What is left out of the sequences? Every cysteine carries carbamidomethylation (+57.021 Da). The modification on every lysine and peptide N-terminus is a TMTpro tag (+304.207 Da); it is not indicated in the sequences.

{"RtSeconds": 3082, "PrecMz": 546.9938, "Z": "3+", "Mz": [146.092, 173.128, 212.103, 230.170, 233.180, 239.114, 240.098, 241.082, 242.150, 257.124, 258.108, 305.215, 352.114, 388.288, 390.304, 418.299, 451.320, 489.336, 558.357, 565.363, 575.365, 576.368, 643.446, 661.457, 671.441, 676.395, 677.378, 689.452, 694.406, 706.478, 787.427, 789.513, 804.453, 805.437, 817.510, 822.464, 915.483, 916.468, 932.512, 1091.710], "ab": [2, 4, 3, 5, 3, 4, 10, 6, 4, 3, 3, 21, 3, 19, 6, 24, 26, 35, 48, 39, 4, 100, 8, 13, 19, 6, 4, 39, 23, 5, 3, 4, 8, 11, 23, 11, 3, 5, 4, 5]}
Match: LASLQQENK (prob. 99%)
Mods: only the fixed ones | Elemental formula: C59[13C]14H125N15[15N]4O22 | Calculated mass: 1637.9598 Da | Cleavages seen: 8 of 8 | Protein: Coiled-coil domain containing 6 (Ccdc6, D4AEK9) | Residues: 56-64 | Organism: Rattus norvegicus | Measured neutral mass: 1637.960 Da | Order not fixed by the main ion series: none
Annotated peaks: 240.098 -> int(QE-H2O), 242.150 -> int(LQ), 257.124 -> int(QQ), 258.108 -> int(QE), 305.215 -> cleaved tag, 390.304 -> a1, 418.299 -> b1, 451.320 -> y1, 489.336 -> b2, 558.357 -> b3-H2O, 565.363 -> y2, 576.368 -> b3, 661.457 -> a4, 671.441 -> b4-H2O, 676.395 -> y3-H2O, 677.378 -> y3-NH3, 689.452 -> b4, 694.406 -> y3, 789.513 -> a5, 804.453 -> y4-H2O, 805.437 -> y4-NH3, 817.510 -> b5, 822.464 -> y4, 932.512 -> y5-H2O

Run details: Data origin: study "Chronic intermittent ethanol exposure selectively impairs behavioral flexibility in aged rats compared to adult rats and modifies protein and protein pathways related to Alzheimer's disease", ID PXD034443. In terms of species, the sample is from Rattus norvegicus. Recorded for this sample: material: hippocampus; time: aged (70 weeks old at start); tmt mix: ethanol gavage and water gavage rats; fraction: 9. Digestion protease: trypsin. These spectra were measured on Q Exactive HF.